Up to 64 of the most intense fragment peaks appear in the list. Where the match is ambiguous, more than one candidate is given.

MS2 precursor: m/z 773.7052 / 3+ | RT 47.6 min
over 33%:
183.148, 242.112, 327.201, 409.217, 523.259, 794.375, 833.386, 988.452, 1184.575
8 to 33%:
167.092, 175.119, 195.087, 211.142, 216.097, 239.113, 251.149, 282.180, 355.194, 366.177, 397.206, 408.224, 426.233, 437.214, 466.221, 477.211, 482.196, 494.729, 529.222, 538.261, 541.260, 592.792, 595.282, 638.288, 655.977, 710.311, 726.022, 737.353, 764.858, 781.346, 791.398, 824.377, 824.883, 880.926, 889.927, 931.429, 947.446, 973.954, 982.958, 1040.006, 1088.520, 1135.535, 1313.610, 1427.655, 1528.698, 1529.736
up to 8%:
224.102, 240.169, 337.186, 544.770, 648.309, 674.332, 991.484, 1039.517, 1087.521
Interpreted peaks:
mz,ion
175.119,y1+
409.217,y3+
523.259,y4+
638.288,y5+
737.353,y6+
794.375,y7+
931.429,y8+
466.221,y8++
988.452,y9+
494.729,y9++
1087.521,y10+
1184.575,y11+
592.792,y11++
1313.610,y12+
1427.655,y13+
1528.698,y14+
764.858,y14++
833.386,y15++
889.927,y16++
947.446,y17++
982.958,y18++
242.112,b3+
355.194,b4+
426.233,b5+
541.260,b6+
791.398,b8+
1135.535,b11+
648.309,y12-H2O++
824.377,y15-H2O++
824.883,y15-NH3++
880.926,y16-H2O++
973.954,y18-H2O++
224.102,b3-H2O+
337.186,b4-H2O+
408.224,b5-H2O+
327.201,a4+
167.092,int(GH-CO)
183.148,int(PI-CO)
195.087,int(GH)
211.142,int(PI)
216.097,int(TN)
239.113,int(HT)
251.149,int(IH)
282.180,int(PIA)
366.177,int(DIH)
397.206,int(PIAD)
437.214,int(ADIH)
482.196,int(HTNE)
What it could be: {"SGPIADIHTNEPVGHGVN[Deamidated]NSFR": "80%", "SGPIADIHTNEPVGHGVNN[Deamidated]SFR": "20%"}
The fragments leave the site open.
From protein: Plastocyanin-like domain-containing protein (NITMOv2_3660, A0A0K2GHG0)
Species: Nitrospira moscoviensis

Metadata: The origin of the sample is Nitrospira moscoviensis. Sample conditions: run type: fraction series; strain: M-1; genome: NZ_CP011801.1; material: cells; medium: NOB mineral salts medium with nitrite; setting: membrane bioreactor, steady state; extract: soluble protein fraction, high pH reversed-phase fractionated; fraction: high pH fraction 3. Protease used: trypsin. Run on Q Exactive.